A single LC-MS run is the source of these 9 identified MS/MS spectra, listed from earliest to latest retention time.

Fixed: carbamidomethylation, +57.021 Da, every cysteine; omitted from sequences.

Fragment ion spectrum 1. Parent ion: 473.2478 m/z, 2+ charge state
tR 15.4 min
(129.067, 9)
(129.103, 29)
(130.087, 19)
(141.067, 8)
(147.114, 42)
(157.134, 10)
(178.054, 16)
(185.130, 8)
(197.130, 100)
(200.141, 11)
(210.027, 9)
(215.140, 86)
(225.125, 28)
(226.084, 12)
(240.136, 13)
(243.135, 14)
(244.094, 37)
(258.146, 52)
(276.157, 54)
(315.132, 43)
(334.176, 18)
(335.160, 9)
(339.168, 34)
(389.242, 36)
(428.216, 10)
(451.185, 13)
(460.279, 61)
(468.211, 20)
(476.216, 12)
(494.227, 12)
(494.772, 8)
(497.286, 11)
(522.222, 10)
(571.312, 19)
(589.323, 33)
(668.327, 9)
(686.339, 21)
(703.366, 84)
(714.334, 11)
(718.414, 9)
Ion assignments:
129.103: y1-H2O
130.087: y1-NH3
147.114: y1
157.134: int(AI-CO)
185.130: int(AI)
215.140: a2
225.125: b2-H2O
226.084: int(NE-H2O)
243.135: b2
244.094: int(NE)
258.146: y2-H2O
276.157: y2
315.132: int(NEA)
339.168: b3-H2O
389.242: y3
428.216: int(LNEA)
460.279: y4
468.211: b4-H2O
571.312: y5-H2O
589.323: y5
686.339: y6-NH3
703.366: y6
Candidate peptides:
1. ELNEAIEK	99%
Modified residues: none
Calculated monoisotopic mass: 944.4815 Da
Explained intensity: 72%
Protein's organism: Kuenenia stuttgartiensis

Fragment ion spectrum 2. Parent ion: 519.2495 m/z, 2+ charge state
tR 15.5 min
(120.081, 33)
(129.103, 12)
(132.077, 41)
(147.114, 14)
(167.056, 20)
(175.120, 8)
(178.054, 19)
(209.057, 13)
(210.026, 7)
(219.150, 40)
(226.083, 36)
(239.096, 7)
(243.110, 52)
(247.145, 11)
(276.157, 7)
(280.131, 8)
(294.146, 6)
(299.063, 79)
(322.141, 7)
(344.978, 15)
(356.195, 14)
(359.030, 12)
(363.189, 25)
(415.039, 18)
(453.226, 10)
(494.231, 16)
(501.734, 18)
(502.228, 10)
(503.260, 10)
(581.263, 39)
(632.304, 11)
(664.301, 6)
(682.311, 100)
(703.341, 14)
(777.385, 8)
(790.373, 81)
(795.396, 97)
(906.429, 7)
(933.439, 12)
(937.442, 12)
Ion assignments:
129.103: y1-H2O
147.114: y1
226.083: b2-NH3
243.110: b2
276.157: y2
356.195: b3
363.189: y3
453.226: y8-H2O^2
494.231: y4
581.263: y5
664.301: y6-H2O
682.311: y6
777.385: y7-H2O
795.396: y7
906.429: y8-NH3
Candidate peptides:
1. NQLTSMSEK	99%
Modified residues: none
Calculated monoisotopic mass: 1036.4859 Da
Explained intensity: 46%
Protein's organism: Kuenenia stuttgartiensis

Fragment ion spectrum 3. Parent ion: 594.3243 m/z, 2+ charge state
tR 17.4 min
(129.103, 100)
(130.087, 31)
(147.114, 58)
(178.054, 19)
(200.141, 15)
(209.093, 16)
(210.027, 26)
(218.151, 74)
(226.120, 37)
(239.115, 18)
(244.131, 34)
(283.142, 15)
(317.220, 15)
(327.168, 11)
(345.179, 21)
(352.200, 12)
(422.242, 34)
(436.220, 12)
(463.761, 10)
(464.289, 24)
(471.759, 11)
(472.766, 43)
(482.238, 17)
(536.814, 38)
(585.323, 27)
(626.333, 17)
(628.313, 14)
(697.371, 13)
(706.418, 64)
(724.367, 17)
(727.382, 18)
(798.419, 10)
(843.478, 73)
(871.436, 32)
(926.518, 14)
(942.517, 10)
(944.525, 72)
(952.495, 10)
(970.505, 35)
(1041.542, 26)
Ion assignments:
129.103: y1-H2O
130.087: y1-NH3
147.114: y1
200.141: y2-H2O
218.151: y2
226.120: b2-H2O
239.115: int(TH)
244.131: b2
317.220: y3
327.168: b3-H2O
345.179: b3
352.200: int(THI)
422.242: y7^2
436.220: b7^2
463.761: y8-H2O^2
464.289: y4
472.766: y8^2
482.238: b4
536.814: y9^2
585.323: parent-H2O^2
706.418: y6
724.367: b6
843.478: y7
871.436: b7
926.518: y8-H2O
944.525: y8
952.495: b8-H2O
970.505: b8
1041.542: b9
Candidate peptides:
1. DKTHIEFVAK	99%
Modified residues: none
Calculated monoisotopic mass: 1186.6346 Da
Explained intensity: 85%
Protein's organism: Kuenenia stuttgartiensis

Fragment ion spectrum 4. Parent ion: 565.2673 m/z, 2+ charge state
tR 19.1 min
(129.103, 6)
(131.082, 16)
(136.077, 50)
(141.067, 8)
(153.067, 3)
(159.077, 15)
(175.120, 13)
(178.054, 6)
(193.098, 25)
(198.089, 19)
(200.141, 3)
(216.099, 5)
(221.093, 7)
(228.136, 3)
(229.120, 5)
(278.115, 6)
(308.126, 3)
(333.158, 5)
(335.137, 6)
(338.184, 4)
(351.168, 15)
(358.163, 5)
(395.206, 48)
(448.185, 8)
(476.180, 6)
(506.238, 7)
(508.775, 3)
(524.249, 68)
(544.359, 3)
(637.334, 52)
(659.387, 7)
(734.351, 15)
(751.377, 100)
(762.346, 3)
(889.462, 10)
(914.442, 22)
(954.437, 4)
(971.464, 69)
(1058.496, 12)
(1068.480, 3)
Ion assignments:
131.082: a2
136.077: imm. Y
141.067: b2-H2O
159.077: b2
175.120: y1
193.098: int(GY-CO)
198.089: b3-H2O
200.141: int(NL-CO)
216.099: b3
221.093: int(GY)
228.136: int(NL)
278.115: int(YN)
308.126: int(SGY)
335.137: int(GYN)
338.184: y2
395.206: y3
476.180: b5-NH3
506.238: y4-H2O
524.249: y4
637.334: y5
734.351: y6-NH3
751.377: y6
914.442: y7
954.437: y8-NH3
971.464: y8
1058.496: y9
Candidate peptides:
1. ASGYNLEGYR	99%
Modified residues: none
Calculated monoisotopic mass: 1128.5200 Da
Explained intensity: 88%

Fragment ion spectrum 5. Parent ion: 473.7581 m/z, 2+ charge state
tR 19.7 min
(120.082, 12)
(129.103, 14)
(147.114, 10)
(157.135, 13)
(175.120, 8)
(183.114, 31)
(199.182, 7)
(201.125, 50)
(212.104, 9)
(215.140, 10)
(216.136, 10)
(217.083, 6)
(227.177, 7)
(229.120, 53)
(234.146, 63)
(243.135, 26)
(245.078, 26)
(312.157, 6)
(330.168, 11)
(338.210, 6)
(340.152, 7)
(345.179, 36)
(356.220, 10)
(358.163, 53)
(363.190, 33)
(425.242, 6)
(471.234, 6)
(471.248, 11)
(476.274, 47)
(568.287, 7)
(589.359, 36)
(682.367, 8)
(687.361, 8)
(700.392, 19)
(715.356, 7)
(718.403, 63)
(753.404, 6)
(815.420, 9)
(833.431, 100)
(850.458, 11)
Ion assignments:
129.103: y1-H2O
147.114: y1
199.182: int(LL-CO)
201.125: a2
215.140: int(EL-CO)
216.136: y2-H2O
217.083: int(ES)
227.177: int(LL)
229.120: b2
234.146: y2
243.135: int(EL)
245.078: int(DE)
330.168: a3
338.210: int(ELL-H2O)
340.152: b3-H2O
345.179: y3-H2O
356.220: int(ELL)
358.163: b3
363.190: y3
471.248: b4
476.274: y4
589.359: y5
700.392: y6-H2O
718.403: y6
815.420: y7-H2O
833.431: y7
Candidate peptides:
1. LDELLESK	99%
Modified residues: none
Calculated monoisotopic mass: 945.5019 Da
Explained intensity: 84%
Protein's organism: Kuenenia stuttgartiensis
Probable second peptide in the scan: NAREPFPNNPAEQLHR (4+, m/z 473.24): y1 175.120, b4 471.234, b5 568.287, y5 682.367, b6 715.356, y6 753.404, y7 850.458

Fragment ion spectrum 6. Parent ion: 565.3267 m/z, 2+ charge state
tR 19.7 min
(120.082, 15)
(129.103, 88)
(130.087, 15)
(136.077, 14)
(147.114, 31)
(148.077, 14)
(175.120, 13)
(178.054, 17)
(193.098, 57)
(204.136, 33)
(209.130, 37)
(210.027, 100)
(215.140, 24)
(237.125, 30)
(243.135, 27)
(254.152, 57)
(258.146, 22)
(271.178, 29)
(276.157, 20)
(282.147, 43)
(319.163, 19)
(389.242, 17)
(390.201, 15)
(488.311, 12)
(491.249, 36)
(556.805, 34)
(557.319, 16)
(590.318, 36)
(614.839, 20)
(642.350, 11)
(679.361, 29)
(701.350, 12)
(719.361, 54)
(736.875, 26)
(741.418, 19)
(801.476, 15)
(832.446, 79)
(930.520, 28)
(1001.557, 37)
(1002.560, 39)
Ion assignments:
129.103: y1-H2O
130.087: y1-NH3
147.114: y1
258.146: y2-H2O
276.157: y2
389.242: y3
488.311: y4
642.350: b6
741.418: b7
801.476: y7
930.520: y8
1001.557: y9
1002.560: y9 13C
Candidate peptides:
1. KAEALEVLEK	99%
Modified residues: none
Calculated monoisotopic mass: 1128.6390 Da
Explained intensity: 28%

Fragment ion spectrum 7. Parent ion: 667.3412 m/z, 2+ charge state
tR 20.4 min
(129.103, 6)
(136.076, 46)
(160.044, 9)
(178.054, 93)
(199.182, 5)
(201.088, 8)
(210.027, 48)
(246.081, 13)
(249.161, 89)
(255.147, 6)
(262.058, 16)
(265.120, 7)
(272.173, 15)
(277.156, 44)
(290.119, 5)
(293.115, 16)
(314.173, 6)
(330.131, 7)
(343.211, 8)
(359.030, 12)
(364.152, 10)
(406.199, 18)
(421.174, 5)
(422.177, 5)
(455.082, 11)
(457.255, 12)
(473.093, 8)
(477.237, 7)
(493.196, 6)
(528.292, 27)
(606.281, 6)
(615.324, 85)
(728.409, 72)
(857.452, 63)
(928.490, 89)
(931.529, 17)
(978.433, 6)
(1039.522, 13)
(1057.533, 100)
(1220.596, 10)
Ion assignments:
136.076: imm. Y
201.088: int(EA)
249.161: a2
255.147: y2-NH3
265.120: int(YE-CO)
272.173: y2
277.156: b2
293.115: int(YE)
314.173: int(AEL)
330.131: int(EAE)
343.211: y3
364.152: int(YEA)
406.199: b3
457.255: y4
477.237: b4
493.196: int(YEAE)
528.292: y5
606.281: b5
615.324: y6
728.409: y7
857.452: y8
928.490: y9
1039.522: y10-H2O
1057.533: y10
1220.596: y11
Candidate peptides:
1. LYEAELSANAPR	99%
Modified residues: none
Calculated monoisotopic mass: 1332.6674 Da
Explained intensity: 75%
Protein's organism: Kuenenia stuttgartiensis

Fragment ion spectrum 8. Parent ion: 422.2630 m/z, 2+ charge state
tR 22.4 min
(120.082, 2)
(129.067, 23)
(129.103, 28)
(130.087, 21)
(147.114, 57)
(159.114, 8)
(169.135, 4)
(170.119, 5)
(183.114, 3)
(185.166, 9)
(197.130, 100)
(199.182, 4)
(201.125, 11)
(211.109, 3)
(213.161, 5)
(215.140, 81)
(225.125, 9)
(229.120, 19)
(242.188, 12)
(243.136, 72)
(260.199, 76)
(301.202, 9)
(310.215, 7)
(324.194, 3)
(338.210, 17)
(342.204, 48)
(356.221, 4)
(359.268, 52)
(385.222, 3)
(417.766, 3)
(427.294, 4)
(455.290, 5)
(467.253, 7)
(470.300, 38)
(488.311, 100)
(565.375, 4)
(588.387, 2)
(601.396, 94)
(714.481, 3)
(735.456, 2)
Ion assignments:
129.103: y1-H2O
130.087: y1-NH3
147.114: y1
185.166: int(VL-CO)
201.125: int(EV-CO)
211.109: int(EV-H2O)
213.161: int(VL)
215.140: a2
225.125: b2-H2O
229.120: int(EV)
242.188: y2-H2O
243.136: b2
260.199: y2
301.202: y5^2
324.194: int(IEV-H2O)
338.210: b3-H2O
342.204: int(IEV)
356.221: b3
359.268: y3
455.290: int(IIEV)
467.253: b4-H2O
470.300: y4-H2O
488.311: y4
601.396: y5
714.481: y6
Candidate peptides:
1. EIIEVLK	90%
2. EILEVIK	5%
Leucine and isoleucine cannot be told apart here.
Modified residues: none
Calculated monoisotopic mass: 842.5113 Da
Explained intensity: 82%

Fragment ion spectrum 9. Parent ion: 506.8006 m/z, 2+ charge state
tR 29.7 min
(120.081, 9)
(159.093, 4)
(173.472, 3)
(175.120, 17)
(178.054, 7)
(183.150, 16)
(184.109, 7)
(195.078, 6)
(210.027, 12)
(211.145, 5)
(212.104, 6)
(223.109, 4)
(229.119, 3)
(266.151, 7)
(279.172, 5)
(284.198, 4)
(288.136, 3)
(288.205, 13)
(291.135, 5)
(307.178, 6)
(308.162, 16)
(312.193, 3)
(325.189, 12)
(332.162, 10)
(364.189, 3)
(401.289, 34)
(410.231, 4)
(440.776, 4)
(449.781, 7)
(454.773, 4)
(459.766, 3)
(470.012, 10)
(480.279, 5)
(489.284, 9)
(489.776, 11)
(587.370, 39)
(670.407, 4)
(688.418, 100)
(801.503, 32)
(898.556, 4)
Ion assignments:
159.093: imm. W
175.120: y1
183.150: int(PI-CO)
184.109: a2
195.078: b2-NH3
211.145: int(PI)
212.104: b2
288.136: int(TW)
288.205: y2
307.178: b3-H2O
308.162: b3-NH3
312.193: int(PIT)
325.189: b3
401.289: y3
440.776: y7-H2O^2
449.781: y7^2
587.370: y4
670.407: y5-H2O
688.418: y5
801.503: y6
898.556: y7
Candidate peptides:
1. NPITWLIR	99%
Modified residues: none
Calculated monoisotopic mass: 1011.5866 Da
Explained intensity: 74%
Protein's organism: Kuenenia stuttgartiensis

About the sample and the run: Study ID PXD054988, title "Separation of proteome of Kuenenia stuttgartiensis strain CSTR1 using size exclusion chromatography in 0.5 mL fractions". This sample is of Candidatus Kuenenia stuttgartensis origin. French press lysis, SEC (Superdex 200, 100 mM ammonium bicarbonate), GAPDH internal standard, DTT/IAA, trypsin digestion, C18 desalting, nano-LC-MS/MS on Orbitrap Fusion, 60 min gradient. Conditions of this sample: run type: fraction series; strain: CSTR1; material: cell extract; extract: size exclusion fraction F3 (0.5 mL); fraction: F3. Digestion enzyme: trypsin. The instrument was Orbitrap Fusion, and the fragmentation method was HCD.